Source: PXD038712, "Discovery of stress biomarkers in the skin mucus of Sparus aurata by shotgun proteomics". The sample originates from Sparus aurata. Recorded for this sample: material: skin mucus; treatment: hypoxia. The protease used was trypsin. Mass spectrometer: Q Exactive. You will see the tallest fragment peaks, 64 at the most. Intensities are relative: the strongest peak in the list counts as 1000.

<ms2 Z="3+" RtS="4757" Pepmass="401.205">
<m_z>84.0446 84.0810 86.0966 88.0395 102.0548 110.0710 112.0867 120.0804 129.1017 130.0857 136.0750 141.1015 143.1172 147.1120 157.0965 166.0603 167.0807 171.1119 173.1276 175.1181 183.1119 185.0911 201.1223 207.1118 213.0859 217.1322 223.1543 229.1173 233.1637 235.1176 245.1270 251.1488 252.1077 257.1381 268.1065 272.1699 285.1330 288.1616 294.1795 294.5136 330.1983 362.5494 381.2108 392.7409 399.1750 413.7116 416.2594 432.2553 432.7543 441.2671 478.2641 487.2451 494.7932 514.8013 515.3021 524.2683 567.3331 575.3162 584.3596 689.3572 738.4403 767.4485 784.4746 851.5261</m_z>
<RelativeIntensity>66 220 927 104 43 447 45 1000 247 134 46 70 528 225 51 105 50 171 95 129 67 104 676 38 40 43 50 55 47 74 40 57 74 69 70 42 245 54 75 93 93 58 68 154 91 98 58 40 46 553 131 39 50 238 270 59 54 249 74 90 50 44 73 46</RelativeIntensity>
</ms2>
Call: DLFHNPPSFK
Est. probability: 0.99
Modified residues: none | Chemical formula: C57H80N14O15 | Monoisotopic mass: 1200.5928 Da | Intensity explained: 58% | Backbone bonds with an ion: 8 of 9 | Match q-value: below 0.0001 | Source protein: Apoptosis inhibitor 5 (API5, A0A671XXL9)
Peak identities:
84.0810	imm(K-NH3)
86.0966	imm(L/I)
88.0395	a(1)
110.0710	imm(H)
120.0804	imm(F)
129.1017	y(1)-H2O
130.0857	y(1)-NH3
147.1120	y(1)
157.0965	int(PS-CO)
167.0807	int(PS-H2O)
185.0911	int(PS)
201.1223	a(2)
229.1173	b(2)
252.1077	int(HN)
257.1381	int(FH-CO)
285.1330	int(FH)
288.1616	y(5)^2
294.1795	y(2)
381.2108	y(3)
399.1750	int(FHN)
413.7116	y(7)^2
478.2641	y(4)
487.2451	y(8)^2
575.3162	y(5)
689.3572	y(6)